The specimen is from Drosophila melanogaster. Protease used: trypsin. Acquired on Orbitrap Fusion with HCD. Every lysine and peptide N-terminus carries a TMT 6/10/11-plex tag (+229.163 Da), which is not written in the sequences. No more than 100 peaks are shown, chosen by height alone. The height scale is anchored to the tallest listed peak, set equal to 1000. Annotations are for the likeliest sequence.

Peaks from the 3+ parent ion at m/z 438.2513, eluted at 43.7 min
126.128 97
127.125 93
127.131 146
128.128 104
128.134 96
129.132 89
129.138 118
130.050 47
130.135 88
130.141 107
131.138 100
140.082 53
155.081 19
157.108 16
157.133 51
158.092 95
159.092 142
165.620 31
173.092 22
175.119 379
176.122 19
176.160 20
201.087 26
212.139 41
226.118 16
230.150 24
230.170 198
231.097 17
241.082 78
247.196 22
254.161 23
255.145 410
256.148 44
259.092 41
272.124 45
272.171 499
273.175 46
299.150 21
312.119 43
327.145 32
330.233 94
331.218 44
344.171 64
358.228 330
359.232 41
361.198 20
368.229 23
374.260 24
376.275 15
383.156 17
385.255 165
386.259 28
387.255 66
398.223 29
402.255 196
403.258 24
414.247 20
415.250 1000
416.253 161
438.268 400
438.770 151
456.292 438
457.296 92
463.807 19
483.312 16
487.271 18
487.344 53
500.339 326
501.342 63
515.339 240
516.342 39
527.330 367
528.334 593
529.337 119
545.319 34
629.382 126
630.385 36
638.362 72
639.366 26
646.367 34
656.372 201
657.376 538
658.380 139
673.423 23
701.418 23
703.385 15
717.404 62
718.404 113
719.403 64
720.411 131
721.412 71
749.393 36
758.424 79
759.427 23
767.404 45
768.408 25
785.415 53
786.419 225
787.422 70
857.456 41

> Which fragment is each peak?
175.119: y1
272.171: y2
385.255: y3
456.292: y4
527.330: y5
656.372: y6
785.415: y7
358.228: b1
415.250: b2
528.334: b3
657.376: b4
786.419: b5
857.456: b6
157.108: y1-H2O
158.092: y1-NH3
254.161: y2-H2O
255.145: y2-NH3
368.229: y3-NH3
638.362: y6-H2O
767.404: y7-H2O
398.223: b2-NH3
330.233: a1
387.255: a2
500.339: a3
629.382: a4
758.424: a5
173.092: internal EA-CO
201.087: internal EA
231.097: internal EE-CO
241.082: internal EE-H2O
259.092: internal EE
272.124: internal EAA
230.170: intact tag
126.128: reporter
127.125: reporter
127.131: reporter
128.128: reporter
128.134: reporter
129.132: reporter
129.138: reporter
130.135: reporter
130.141: reporter
131.138: reporter
176.122: y1 isotope
256.148: y2-NH3 isotope
273.175: y2 isotope
359.232: b1 isotope
386.259: y3 isotope
416.253: b2 isotope
457.296: y4 isotope
501.342: a3 isotope
529.337: b3 isotope
630.385: a4 isotope
639.366: y6-H2O isotope
658.380: b4 isotope
759.427: a5 isotope
768.408: y7-H2O isotope
787.422: b5 isotope

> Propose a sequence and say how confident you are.
QGLEEAAIPR (99%)